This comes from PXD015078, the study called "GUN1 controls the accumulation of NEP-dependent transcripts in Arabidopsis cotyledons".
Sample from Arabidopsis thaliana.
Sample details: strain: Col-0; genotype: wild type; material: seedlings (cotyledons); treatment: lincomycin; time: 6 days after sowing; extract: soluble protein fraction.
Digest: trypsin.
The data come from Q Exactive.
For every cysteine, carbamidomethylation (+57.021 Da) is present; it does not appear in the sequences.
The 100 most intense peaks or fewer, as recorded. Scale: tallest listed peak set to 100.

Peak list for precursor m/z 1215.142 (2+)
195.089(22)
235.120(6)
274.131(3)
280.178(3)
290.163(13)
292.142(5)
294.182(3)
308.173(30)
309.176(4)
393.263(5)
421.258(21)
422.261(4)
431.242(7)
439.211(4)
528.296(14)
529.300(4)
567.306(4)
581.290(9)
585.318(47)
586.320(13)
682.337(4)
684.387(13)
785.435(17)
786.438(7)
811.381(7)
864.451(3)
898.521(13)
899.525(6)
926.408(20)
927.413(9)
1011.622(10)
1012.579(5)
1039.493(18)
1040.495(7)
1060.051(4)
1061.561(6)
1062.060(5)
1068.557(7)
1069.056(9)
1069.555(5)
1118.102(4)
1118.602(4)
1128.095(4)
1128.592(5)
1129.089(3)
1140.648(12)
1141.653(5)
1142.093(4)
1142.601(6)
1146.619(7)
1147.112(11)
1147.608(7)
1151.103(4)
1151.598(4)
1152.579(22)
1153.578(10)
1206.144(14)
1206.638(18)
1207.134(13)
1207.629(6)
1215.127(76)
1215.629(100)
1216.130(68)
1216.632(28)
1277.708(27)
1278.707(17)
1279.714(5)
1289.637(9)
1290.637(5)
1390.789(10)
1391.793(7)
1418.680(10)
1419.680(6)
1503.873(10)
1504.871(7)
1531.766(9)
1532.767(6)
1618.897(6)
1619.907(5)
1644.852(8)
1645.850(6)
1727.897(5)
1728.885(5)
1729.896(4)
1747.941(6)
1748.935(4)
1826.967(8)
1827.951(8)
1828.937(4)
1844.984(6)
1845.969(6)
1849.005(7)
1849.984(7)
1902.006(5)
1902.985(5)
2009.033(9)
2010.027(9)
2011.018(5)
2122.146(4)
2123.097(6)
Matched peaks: 585.318 y5, 308.173 b3, 1277.708 y11, 1152.579 b10, 195.089 b2, 421.258 b4, 926.408 b8, 1206.638 precursor-18^2+ 13C, 1039.493 b9, 785.435 y7, 1278.707 y11 13C, 528.296 y4, 1206.144 precursor-18^2+, 586.320 y5 13C, 290.163 b3-18, 684.387 y6, 898.521 y8, 1207.134 precursor-18^2+ 13C2, 1140.648 y10, 1147.112 y20^2+ 13C, 1503.873 y13, 1418.680 b12, 1153.578 b10 13C, 1390.789 y12, 2010.027 y17 13C, 1069.056 b19^2+ 13C, 2009.033 y17, 1531.766 b13, 581.290 b5, 1289.637 b11, 927.413 b8 13C, 1644.852 b14, 1826.967 b16-18, 1040.495 b9 13C, 1504.871 y13 13C, 1146.619 y20^2+, 1391.793 y12 13C, 1068.557 b19^2+, 431.242 y3, 811.381 b7, 1147.608 y20^2+ 13C2, 1849.005 y16, 786.438 y7 13C, 1207.629 precursor-18^2+ 13C3, 1142.601 b20^2+ 13C, 1844.984 b16, 1645.850 b14 13C, 899.525 y8 13C, 1419.680 b12 13C, 1532.767 b13 13C, 1618.897 y14, 1747.941 y15, 1061.561 y18^2+, 235.120 PH internal, 1141.653 y10 13C, 1727.897 b15-18, 1062.060 y18^2+ 13C, 1902.006 b17, 1279.714 y11 13C2, 1619.907 y14 13C, 393.263 a4, 292.142 GPH internal, 1069.555 b19^2+ 13C2, 1290.637 b11 13C, 2011.018 y17 13C2, 422.261 b4 13C, 1748.935 y15 13C, 309.176 b3 13C, 439.211 GPHF internal, 1142.093 b20^2+, 682.337 b6, 1118.102 y19^2+, 529.300 y4 13C, 1118.602 y19^2+ 13C, 864.451 b15-18^2+, 280.178 a3, 294.182 y2
Plausible peptides:
  HGIICTEDLIHEILTVGPHFK | very high, 99%
Chemical formula: C110H173N29O31S
Matched intensity: 67%
From protein: Large ribosomal subunit protein uL30y (RPL7B, P60040)
Taxon: Arabidopsis thaliana
Residues the ladder does not order: none